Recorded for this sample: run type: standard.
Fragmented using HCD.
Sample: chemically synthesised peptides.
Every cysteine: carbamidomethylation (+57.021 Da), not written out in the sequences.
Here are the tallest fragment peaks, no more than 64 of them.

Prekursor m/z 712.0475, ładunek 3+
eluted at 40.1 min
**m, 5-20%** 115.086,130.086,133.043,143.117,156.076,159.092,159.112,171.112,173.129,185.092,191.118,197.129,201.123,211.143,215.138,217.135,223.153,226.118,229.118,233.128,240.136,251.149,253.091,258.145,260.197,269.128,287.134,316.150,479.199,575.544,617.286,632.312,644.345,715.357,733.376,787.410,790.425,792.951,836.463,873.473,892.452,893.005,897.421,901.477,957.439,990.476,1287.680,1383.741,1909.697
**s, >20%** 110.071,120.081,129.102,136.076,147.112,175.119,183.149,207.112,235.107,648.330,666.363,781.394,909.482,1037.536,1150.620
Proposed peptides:
1. YAVESALLHLQKDGAYTVR	secure
PTMs: none | Molecular formula: C96H152N26O29 | Calculated monoisotopic mass: 2133.1219 Da | Error: -0.6 ppm | Bonds covered: 10 of 18 | Order taken from the database: Y1-A2, V3-E4, A6-L8, G14-V18
Fragment ions: {"175.12": "y1", "666.36": "y6", "781.39": "y7", "909.48": "y8", "1037.54": "y9", "1150.62": "y10", "1287.68": "y11", "644.35": "y11^2", "792.95": "y14^2", "836.46": "y15^2", "235.11": "b2", "892.45": "y8-NH3", "1383.74": "y12-NH3", "207.11": "a2", "143.12": "internal AV-CO", "171.11": "internal AV", "173.13": "internal TV-CO", "201.12": "internal TV", "229.12": "internal VE", "251.15": "internal LH", "316.15": "internal VES", "110.07": "H immonium", "136.08": "Y immonium"}